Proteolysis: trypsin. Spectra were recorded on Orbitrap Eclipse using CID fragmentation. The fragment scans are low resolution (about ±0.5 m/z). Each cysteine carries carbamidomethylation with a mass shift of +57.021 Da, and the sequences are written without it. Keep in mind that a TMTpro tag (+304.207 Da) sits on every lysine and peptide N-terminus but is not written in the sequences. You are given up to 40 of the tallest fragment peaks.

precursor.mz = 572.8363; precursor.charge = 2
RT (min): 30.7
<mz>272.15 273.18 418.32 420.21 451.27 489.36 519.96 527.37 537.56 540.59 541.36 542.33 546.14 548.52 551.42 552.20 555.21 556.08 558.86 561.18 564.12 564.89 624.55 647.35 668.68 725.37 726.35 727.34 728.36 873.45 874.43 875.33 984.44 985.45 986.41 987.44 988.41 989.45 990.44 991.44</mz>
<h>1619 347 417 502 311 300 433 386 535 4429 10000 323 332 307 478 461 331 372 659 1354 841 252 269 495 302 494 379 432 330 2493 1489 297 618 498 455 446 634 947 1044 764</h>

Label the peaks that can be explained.
272.15 = y2, 727.34 = y7, 418.32 = b1, 489.36 = b2, 647.35 = b4, 873.45 = b6, 564.12 = p-H2O++, 874.43 = b6 iso1

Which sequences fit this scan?
* IASAPEPR	95%

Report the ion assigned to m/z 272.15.
That peak, m/z 272.15, is y2: the last 2 residues (PR), charge 1+.

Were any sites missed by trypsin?
The peptide contains none.